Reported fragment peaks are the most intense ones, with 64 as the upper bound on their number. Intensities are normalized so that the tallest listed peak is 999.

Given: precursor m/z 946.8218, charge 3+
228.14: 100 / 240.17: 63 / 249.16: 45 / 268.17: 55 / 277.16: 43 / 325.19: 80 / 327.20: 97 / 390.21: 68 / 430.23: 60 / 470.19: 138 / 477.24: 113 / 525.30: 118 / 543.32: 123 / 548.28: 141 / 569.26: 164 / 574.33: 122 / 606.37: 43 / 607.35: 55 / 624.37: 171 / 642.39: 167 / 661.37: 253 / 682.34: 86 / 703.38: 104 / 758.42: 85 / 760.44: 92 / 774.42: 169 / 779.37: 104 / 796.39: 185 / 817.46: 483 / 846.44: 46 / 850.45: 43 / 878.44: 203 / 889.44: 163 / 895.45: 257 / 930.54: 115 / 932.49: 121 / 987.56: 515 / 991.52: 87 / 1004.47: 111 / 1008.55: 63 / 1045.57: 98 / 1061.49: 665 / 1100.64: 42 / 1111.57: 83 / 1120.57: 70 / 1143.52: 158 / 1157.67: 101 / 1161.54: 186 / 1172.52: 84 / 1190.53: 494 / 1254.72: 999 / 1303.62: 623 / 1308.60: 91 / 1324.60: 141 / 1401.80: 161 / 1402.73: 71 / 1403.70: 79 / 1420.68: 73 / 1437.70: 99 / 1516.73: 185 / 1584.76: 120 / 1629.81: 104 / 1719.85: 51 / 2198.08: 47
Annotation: 228.14 internal GIG | 249.16 a2 | 268.17 internal PGI | 277.16 b2 | 325.19 internal PGIG | 327.20 internal GLGV | 390.21 y4 | 477.24 y5 | 548.28 y6 | 661.37 y7 | 760.44 y8 | 817.46 y9 | 930.54 y10 | 987.56 y11 | 1100.64 y12 | 1143.52 b10-H2O | 1157.67 y13 | 1161.54 b10 | 1254.72 y14 | 1324.60 b11 | 1401.80 y15 | 1420.68 b12-NH3 | 1437.70 b12 | 1584.76 b13
Candidate: LYPIAQC[Carbamidomethyl]NNSYIFPGIGLGVIASGASR (confidence 99%)
Formula: C128H200N34O37S
Calculated monoisotopic mass: 2837.4534 Da
Matched intensity: 42%
Species: Enterobacter cloacae
Observed mass: 2837.444 Da
Order not shown by the fragments: L1-Y2, P3-S10, G24-R27

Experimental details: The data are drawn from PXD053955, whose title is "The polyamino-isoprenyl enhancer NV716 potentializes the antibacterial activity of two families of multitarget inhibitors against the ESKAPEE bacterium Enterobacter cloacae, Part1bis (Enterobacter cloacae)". The sample analysed here came from Enterobacter cloacae. The sample: strain: ATCC 23355; material: cell lysate; extract: streptavidin enrichment of click-labelled proteins. Protein cleavage by trypsin. Measured on Q Exactive Plus. Where isotope peaks gave a fragment's charge, it was converted to its singly charged m/z.